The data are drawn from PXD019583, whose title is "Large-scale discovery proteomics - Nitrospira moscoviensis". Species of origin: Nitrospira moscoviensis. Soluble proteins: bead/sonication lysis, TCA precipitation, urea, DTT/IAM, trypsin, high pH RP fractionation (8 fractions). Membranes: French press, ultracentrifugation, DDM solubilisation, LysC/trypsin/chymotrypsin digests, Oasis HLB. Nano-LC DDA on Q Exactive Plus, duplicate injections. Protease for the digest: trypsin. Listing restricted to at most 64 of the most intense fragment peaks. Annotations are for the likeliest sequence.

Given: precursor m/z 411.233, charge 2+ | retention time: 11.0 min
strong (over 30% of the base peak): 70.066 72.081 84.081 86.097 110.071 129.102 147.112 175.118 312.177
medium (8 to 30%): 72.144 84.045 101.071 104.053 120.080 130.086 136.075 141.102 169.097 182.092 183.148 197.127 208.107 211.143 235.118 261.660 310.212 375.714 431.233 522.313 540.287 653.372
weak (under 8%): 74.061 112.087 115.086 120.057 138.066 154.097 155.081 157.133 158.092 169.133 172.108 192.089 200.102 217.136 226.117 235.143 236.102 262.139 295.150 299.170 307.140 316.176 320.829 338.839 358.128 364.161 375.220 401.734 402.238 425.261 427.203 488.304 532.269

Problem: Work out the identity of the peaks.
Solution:
- 175.118: y1 +R
- 312.177: y2 +H
- 427.203: y3 +D
- 540.287: y4 +L
- 653.372: y5 +L
- 375.714: y6++ +P
- 169.097: b2 +AP
- 158.092: y1-NH3
- 295.150: y2-NH3
- 141.102: a2
- 183.148: internal PL-CO
- 211.143: internal PL
- 70.066: immonium P
- 86.097: immonium L/I
- 110.071: immonium H
- 112.087: immonium R-NH3

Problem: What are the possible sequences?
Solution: APLLDHR (prob. 99%)

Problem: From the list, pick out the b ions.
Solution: b2.

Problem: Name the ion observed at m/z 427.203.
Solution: That's y3 at m/z 427.203, in other words the last 3 residues (DHR), charge 1+.

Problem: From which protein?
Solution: asparagine synthase (glutamine-hydrolyzing) (NITMOv2_3394, A0A0K2GFQ5), residues 509 to 515.

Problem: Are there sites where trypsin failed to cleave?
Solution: None were missed.